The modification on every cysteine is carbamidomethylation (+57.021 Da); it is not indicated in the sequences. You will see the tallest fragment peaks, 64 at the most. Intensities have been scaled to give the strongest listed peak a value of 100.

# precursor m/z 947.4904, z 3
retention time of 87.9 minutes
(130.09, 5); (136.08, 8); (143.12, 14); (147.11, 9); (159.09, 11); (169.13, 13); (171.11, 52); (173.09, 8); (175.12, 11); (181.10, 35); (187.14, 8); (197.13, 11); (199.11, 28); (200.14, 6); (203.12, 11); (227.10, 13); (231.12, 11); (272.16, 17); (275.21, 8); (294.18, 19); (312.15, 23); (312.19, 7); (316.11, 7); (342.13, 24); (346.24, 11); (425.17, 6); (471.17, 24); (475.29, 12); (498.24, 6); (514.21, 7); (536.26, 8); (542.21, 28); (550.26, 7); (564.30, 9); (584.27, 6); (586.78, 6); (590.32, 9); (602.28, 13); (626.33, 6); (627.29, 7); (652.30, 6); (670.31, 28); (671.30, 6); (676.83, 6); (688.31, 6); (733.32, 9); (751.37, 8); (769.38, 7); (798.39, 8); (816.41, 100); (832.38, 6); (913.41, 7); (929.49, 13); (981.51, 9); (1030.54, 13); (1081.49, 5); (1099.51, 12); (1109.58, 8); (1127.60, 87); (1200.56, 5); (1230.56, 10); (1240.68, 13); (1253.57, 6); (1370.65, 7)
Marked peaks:
  130.09 y1-NH3+
  143.12 a2+
  147.11 y1+
  159.09 Imm-W
  169.13 internal PV-CO
  171.11 b2+
  173.09 internal AT
  181.10 internal TP-H2O
  197.13 internal PV
  199.11 internal TP
  200.14 internal AK
  203.12 internal VM-CO
  227.10 internal PE
  231.12 internal VM
  272.16 b3+
  275.21 y2+
  294.18 internal LPT-H2O
  312.15 internal PVD
  312.19 internal LPT
  316.11 internal DEA
  342.13 internal PED
  346.24 y3+
  471.17 internal PEDE
  475.29 y4+
  498.24 b9-NH3++
  542.21 internal PEDEA
  564.30 y10++
  584.27 b11-NH3++
  590.32 y5+
  626.33 internal PVDWK
  627.29 b12-H2O++
  670.31 internal PEDEAK
  676.83 b13-H2O++
  751.37 b7-H2O+
  769.38 b7+
  816.41 y7+
  929.49 y8+
  1030.54 y9+
  1109.58 y10-H2O+
  1127.60 y10+
  1240.68 y11+
  1253.57 b12-H2O+
  1370.65 b13+
Matches:
1) VATPVDWKDGDSVMVLPTIPEDEAKK	0.99
Calculated monoisotopic mass: 2839.4314 Da; Intensity explained: 82%; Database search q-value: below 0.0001; Protein: Peroxiredoxin-6 (PRDX6, A0ABI7WE97); Residues: 197-222; Order not fixed by the main ion series: V1-A2, P4-W7, K8-V13, M14-V15, P20-E21

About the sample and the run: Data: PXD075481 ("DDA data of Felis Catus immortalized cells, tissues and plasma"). Sample from Felis catus. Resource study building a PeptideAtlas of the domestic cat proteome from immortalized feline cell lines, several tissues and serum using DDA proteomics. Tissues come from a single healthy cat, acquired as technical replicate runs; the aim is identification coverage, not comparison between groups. The proteins had been digested by trypsin. How were the spectra acquired? On Q Exactive HF, using HCD.